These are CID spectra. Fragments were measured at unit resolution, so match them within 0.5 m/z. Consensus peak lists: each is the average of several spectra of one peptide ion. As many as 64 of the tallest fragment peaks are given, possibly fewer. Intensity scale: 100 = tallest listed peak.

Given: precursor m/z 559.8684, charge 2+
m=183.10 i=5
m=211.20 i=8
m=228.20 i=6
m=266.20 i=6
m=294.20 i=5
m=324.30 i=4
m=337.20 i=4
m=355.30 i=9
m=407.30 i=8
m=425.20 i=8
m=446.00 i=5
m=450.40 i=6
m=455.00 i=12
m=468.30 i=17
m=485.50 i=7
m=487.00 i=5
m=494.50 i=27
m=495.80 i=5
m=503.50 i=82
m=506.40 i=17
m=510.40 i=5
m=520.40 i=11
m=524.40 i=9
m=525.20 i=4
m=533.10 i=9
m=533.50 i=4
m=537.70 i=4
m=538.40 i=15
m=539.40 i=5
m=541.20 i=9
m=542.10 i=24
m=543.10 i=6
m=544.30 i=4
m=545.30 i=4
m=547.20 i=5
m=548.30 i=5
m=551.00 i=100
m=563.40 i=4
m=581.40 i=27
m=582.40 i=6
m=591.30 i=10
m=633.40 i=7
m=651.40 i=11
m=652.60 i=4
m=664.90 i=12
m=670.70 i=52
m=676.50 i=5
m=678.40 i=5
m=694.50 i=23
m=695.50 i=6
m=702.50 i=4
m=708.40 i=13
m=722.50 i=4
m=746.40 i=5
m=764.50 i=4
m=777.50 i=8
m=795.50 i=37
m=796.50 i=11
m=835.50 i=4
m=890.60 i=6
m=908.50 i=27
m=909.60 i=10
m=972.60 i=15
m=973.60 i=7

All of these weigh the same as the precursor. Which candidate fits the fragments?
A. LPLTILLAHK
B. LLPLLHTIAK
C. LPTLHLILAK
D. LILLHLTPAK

The answer is A. Ion types: b and y; matched: 17 for A, 5 for B, 8 for C and 3 for D.

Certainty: 99%
Peak labels: 355.30 (y3 +AHK) | 468.30 (y4 +L) | 581.40 (y5 +L) | 694.50 (y6 +I) | 795.50 (y7 +T) | 908.50 (y8 +L) | 455.00 (y8^2) | 503.50 (y9^2 +P) | 211.20 (b2 +LP) | 324.30 (b3 +L) | 425.20 (b4 +T) | 538.40 (b5 +I) | 651.40 (b6 +L) | 764.50 (b7 +L) | 835.50 (b8 +A) | 972.60 (b9 +H) | 266.20 (y2-H2O) | 337.20 (y3-H2O) | 563.40 (y5-H2O) | 676.50 (y6-H2O) | 777.50 (y7-H2O) | 890.60 (y8-H2O) | 494.50 (y9-H2O^2) | 407.30 (b4-H2O) | 520.40 (b5-H2O) | 633.40 (b6-H2O) | 183.10 (a2) | 510.40 (a5) | 551.00 (prec-H2O^2) | 539.40 (b5 isotope) | 582.40 (y5 isotope) | 652.60 (b6 isotope) | 695.50 (y6 isotope) | 796.50 (y7 isotope) | 909.60 (y8 isotope) | 973.60 (b9 isotope)